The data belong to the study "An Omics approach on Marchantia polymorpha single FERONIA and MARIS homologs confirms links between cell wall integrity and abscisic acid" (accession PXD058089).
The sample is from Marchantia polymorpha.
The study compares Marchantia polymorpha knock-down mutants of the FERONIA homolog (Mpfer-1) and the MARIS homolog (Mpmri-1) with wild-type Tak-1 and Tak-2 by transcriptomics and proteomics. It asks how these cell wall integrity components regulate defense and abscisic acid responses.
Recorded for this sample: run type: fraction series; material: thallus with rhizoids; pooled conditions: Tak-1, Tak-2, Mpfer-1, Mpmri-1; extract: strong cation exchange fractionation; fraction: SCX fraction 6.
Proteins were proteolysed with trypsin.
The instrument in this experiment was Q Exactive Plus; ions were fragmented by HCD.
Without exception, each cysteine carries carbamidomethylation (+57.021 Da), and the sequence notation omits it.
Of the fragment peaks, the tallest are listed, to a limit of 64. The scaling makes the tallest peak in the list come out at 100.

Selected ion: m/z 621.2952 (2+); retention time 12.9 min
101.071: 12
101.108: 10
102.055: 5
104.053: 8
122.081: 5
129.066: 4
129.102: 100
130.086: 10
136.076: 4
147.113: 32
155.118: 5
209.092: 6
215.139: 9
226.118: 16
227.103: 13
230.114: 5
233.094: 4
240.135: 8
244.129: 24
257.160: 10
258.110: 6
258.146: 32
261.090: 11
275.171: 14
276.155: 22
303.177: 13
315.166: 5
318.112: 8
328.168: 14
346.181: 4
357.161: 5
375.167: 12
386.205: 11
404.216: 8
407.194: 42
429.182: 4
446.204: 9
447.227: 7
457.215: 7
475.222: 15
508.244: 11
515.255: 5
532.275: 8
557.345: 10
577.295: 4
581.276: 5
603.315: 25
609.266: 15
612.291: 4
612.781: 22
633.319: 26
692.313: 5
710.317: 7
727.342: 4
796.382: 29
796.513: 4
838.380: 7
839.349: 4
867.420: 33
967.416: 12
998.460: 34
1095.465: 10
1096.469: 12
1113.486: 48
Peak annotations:
129.102 → y1-18
1113.486 → y9
998.460 → y8
867.420 → y7
258.146 → y2-17
147.113 → y1
796.382 → y6
633.319 → y5
244.129 → b2
612.781 → p-17^2
226.118 → b2-18
609.266 → b5
275.171 → y2
227.103 → b2-17
1096.469 → y9-17
967.416 → b8
101.071 → imm(Q)
375.167 → b3
386.205 → y3-18
130.086 → y1-17
101.108 → a1
257.160 → y2-18
446.204 → b4
404.216 → y3
104.053 → imm(M)
318.112 → int(DMA)
532.275 → y4
838.380 → b7
710.317 → b6
258.110 → int(QE)
581.276 → a5
357.161 → b3-18
230.114 → int(TQ)
102.055 → imm(E)
136.076 → imm(Y)
612.291 → p-18^2
429.182 → b4-17
Peptide: KDMAYTQEQK
Reliability: 99%
Share of listed intensity explained: 70% | Cleavages seen: 9 of 9 | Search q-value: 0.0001 | Taxon: Marchantia polymorpha | Observed mass: 1240.576 Da | Residues the ladder does not order: none